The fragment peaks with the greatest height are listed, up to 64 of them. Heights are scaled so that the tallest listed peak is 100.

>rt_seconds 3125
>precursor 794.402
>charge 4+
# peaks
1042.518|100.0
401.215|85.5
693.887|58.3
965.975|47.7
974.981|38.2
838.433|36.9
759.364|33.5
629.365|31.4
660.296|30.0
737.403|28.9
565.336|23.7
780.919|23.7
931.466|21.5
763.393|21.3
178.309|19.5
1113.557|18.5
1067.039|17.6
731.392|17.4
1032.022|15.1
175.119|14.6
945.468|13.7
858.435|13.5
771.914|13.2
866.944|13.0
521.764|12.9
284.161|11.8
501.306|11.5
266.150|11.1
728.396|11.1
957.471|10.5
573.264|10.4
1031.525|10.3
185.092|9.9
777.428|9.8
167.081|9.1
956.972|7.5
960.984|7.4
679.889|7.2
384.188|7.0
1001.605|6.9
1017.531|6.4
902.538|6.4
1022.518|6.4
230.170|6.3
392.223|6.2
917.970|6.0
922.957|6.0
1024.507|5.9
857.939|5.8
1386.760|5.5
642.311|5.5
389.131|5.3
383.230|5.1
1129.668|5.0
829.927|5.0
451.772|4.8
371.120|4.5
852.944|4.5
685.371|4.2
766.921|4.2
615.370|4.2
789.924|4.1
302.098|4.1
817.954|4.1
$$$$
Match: [TMT6plex]-K[TMT6plex]EGEVQQESSN[Deamidated]GESLAPSVVSGDPER
Reliability: confident, 99%
Alternative assignments: nothing close
Elemental formula: C126[13C]8H218N34[15N]2O52
Bond coverage: 20 of 25
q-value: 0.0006
Assigned peaks: 1042.518 y10; 401.215 y3; 693.887 b8++; 965.975 b14-H2O++; 974.981 b14++; 838.433 b11++; 759.364 y7; 629.365 b7++; 660.296 y6; 737.403 b9++; 565.336 b6++; 780.919 b10++; 931.466 b13++; 1113.557 y11; 1067.039 b16++; 1032.022 b15++ isotope; 175.119 y1; 945.468 y9; 858.435 y8; 771.914 b10-H2O++; 866.944 b12++; 521.764 y10++; 284.161 internal PSV; 501.306 b5++; 266.150 internal PSV-H2O; 728.396 b9-H2O++; 573.264 y5; 1031.525 b15++; 185.092 internal PS; 167.081 internal PS-H2O; 384.188 y3-NH3; 1001.605 b5; 902.538 b4; 1022.518 b15-H2O++; 230.170 tag ion; 922.957 b13-NH3++; 1024.507 y10-H2O; 857.939 b12-H2O++; 1386.760 b8; 389.131 internal SN[Deamidated]GE; 383.230 internal PSVV; 1129.668 b6; 829.927 b11-NH3++; 451.772 b4++; 685.371 b8-NH3++; 302.098 internal N[Deamidated]GE

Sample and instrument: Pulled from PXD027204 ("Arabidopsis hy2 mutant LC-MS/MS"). organism=Arabidopsis thaliana. Experimental condition: strain: Col-4; material: seedlings; genotype: wild type; medium: half-strength Murashige and Skoog, 1% sucrose, agar; fraction: 5. The sample was digested using trypsin. Run on Orbitrap Fusion Lumos, fragmented with HCD.